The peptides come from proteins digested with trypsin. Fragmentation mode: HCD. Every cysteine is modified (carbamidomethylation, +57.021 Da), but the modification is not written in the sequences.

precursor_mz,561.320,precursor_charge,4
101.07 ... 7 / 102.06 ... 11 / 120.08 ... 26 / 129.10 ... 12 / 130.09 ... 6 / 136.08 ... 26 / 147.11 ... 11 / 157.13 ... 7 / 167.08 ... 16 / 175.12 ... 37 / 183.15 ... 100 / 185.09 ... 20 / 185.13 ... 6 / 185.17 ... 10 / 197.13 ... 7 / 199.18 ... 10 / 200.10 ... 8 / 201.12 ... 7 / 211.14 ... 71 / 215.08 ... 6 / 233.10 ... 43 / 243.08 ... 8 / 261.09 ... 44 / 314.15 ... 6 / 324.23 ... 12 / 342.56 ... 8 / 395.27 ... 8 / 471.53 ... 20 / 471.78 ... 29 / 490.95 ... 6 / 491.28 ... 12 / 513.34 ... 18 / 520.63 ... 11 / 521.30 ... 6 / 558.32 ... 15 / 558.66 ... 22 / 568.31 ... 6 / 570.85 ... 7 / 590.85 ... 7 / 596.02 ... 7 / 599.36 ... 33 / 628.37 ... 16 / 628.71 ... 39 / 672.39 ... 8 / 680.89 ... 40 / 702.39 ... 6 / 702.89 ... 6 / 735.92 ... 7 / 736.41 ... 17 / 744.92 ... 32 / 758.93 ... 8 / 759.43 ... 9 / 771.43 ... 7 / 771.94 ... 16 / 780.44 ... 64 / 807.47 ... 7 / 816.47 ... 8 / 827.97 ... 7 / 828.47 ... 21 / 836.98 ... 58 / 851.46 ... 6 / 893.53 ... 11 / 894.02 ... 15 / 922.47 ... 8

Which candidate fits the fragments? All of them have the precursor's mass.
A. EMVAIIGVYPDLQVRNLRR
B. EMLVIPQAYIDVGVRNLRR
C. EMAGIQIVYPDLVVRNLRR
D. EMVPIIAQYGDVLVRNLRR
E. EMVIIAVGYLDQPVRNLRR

D
The number of matched b and y ions is 3 for A, 6 for B, 5 for C, 15 for D and 3 for E.

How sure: firm
Explained peaks: Imm-Q = 101.07, a(1) = 102.06, Imm-Y = 136.08, internal IA-CO = 157.13, y(1) = 175.12, internal PI-CO = 183.15, internal IA = 185.13, internal VP = 197.13, internal AQ = 200.10, internal PI = 211.14, a(2) = 233.10, b(2)-H2O = 243.08, b(2) = 261.09, internal PII = 324.23, y(8)^3 = 342.56, internal PIIA = 395.27, y(16)^4 = 471.53, y(16)^4 isotope = 471.78, y(8)^2 = 513.34, y(13)^3 = 520.63, y(14)^3 = 558.32, y(14)^3 isotope = 558.66, y(9)^2 = 570.85, y(10)-NH3^2 = 590.85, y(15)^3 = 596.02, y(10)^2 = 599.36, y(16)^3 = 628.37, y(11)-NH3^2 = 672.39, y(11)^2 = 680.89, y(12)-H2O^2 = 735.92, b(7)-H2O = 736.41, y(12)^2 = 744.92, y(13)-H2O^2 = 771.43, y(13)-NH3^2 = 771.94, y(13)^2 = 780.44, y(14)-H2O^2 = 827.97, y(14)-NH3^2 = 828.47, y(14)^2 = 836.98, y(15)^2 = 893.53